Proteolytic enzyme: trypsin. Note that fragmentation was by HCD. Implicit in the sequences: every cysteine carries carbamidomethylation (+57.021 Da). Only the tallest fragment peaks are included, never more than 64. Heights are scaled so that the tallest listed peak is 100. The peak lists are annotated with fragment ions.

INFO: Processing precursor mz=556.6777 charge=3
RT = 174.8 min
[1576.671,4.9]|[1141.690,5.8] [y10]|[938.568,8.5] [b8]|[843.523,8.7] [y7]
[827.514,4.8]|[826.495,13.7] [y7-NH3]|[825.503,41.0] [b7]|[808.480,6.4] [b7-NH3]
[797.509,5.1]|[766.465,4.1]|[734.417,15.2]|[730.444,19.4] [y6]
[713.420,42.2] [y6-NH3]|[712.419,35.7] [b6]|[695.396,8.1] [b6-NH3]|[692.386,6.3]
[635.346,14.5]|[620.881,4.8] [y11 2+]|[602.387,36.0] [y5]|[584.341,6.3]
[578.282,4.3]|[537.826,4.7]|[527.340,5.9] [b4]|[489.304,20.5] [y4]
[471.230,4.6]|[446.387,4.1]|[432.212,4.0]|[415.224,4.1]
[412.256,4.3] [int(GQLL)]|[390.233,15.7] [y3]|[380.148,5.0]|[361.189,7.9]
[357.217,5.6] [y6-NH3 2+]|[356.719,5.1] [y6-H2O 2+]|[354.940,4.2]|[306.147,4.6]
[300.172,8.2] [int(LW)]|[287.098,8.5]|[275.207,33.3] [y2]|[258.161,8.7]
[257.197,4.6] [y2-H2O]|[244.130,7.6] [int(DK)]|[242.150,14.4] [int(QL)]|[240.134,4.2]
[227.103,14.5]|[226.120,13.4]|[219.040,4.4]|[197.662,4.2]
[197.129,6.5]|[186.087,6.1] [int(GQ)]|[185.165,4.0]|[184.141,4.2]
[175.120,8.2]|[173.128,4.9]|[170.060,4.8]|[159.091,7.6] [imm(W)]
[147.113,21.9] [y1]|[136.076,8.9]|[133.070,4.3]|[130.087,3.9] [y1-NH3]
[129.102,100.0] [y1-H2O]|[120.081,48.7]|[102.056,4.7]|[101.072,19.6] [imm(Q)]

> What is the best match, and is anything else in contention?
KLWVGQLLQLVDKK - secure

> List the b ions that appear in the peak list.
b4, b6, b7 and b8.

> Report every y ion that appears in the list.
y1, y2, y3, y4, y5, y6, y7, y10 and y11.